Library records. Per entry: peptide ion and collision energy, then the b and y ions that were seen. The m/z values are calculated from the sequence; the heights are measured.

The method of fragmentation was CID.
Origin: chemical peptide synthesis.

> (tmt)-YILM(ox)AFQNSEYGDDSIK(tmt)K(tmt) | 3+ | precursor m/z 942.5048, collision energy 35
[376.276, 3] (y(1))|[393.234, 1] (b(1))|[467.328, 4] (y(4)(2+))|[506.318, 2] (b(2))|[524.842, 4] (y(5)(2+))|[619.402, 2] (b(3))|[692.398, 3] (y(8)(2+))|[733.534, 1] (y(2))|[766.437, 1] (b(4))|[800.435, 1] (y(10)(2+))
[837.474, 1] (b(5))|[857.457, 2] (y(11)(2+))|[921.486, 100] (y(12)(2+))|[995.020, 2] (y(13)(2+))|[1048.677, 1] (y(5))|[1160.598, 2] (y(16)(2+))|[1217.140, 1] (y(17)(2+))|[1220.725, 1] (y(7))|[1225.619, 2] (b(17)(2+))|[1713.906, 1] (y(11))

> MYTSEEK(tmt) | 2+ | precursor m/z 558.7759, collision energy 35
[295.111, 27] (b(2))|[361.200, 1] (y(4)(2+))|[376.276, 52] (y(1))|[396.159, 28] (b(3))|[411.724, 28] (y(5)(2+))|[483.191, 4] (b(4))|[493.256, 14] (y(6)(2+))|[505.318, 93] (y(2))|[612.233, 27] (b(5))|[634.361, 40] (y(3))
[721.393, 68] (y(4))|[741.276, 16] (b(6))|[822.441, 100] (y(5))|[985.504, 5] (y(6))

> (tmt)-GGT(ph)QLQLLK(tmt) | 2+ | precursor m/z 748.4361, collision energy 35
[287.192, 3] (b(1))|[344.213, 5] (b(2))|[376.276, 45] (y(1))|[489.360, 27] (y(2))|[525.227, 10] (b(3))|[602.444, 31] (y(3))|[653.286, 9] (b(4))|[730.502, 39] (y(4))|[766.370, 16] (b(5))|[843.586, 25] (y(5))
[894.428, 20] (b(6))|[971.645, 100] (y(6))|[1007.512, 15] (b(7))|[1120.596, 24] (b(8))

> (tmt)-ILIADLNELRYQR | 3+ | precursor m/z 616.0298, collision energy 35
[175.119, 1] (y(1))|[303.178, 1] (y(2))|[343.254, 8] (b(1))|[368.217, 22] (y(5)(2+))|[432.738, 1] (y(6)(2+))|[456.338, 10] (b(2))|[466.241, 7] (y(3))|[489.759, 3] (y(7)(2+))|[546.301, 100] (y(8)(2+))|[569.422, 12] (b(3))
[603.815, 3] (y(9)(2+))|[639.333, 3] (y(10)(2+))|[640.460, 7] (b(4))|[690.924, 4] (b(10)(2+))|[695.875, 9] (y(11)(2+))|[735.426, 2] (y(5))|[752.418, 22] (y(12)(2+))|[755.486, 74] (b(5))|[772.456, 4] (b(11)(2+))|[836.485, 20] (b(12)(2+))
[868.570, 4] (b(6))|[982.613, 2] (b(7))|[1091.596, 1] (y(8))|[1111.656, 5] (b(8))

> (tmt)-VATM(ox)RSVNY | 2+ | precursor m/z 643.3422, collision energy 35
[296.124, 11] (y(2))|[329.239, 33] (b(1))|[395.193, 2] (y(3))|[400.276, 14] (b(2))|[402.734, 16] (b(5)(2+))|[443.708, 1] (y(7)(2+))|[446.250, 14] (b(6)(2+))|[482.225, 8] (y(4))|[495.784, 13] (b(7)(2+))|[501.323, 8] (b(3))
[552.805, 100] (b(8)(2+))|[648.359, 4] (b(4))|[785.361, 2] (y(6))|[804.460, 6] (b(5))|[886.409, 12] (y(7))|[891.492, 4] (b(6))|[957.446, 45] (y(8))|[990.560, 4] (b(7))

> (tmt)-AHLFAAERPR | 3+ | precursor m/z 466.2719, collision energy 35
[175.119, 21] (y(1))|[214.640, 27] (y(3)(2+))|[219.637, 10] (b(2)(2+))|[272.172, 22] (y(2))|[276.179, 32] (b(3)(2+))|[279.161, 3] (y(4)(2+))|[301.207, 13] (b(1))|[314.680, 7] (y(5)(2+))|[349.713, 39] (b(4)(2+))|[350.198, 26] (y(6)(2+))
[385.232, 46] (b(5)(2+))|[420.750, 15] (b(6)(2+))|[423.733, 28] (y(7)(2+))|[428.273, 11] (y(3))|[438.266, 100] (b(2))|[480.275, 16] (y(8)(2+))|[485.271, 6] (b(7)(2+))|[548.804, 25] (y(9)(2+))|[551.350, 59] (b(3))|[557.315, 16] (y(4))
[563.322, 36] (b(8)(2+))|[611.848, 57] (b(9)(2+))|[628.353, 21] (y(5))|[698.419, 6] (b(4))|[699.390, 31] (y(6))|[769.456, 4] (b(5))|[840.493, 2] (b(6))|[846.458, 8] (y(7))|[969.536, 13] (b(7))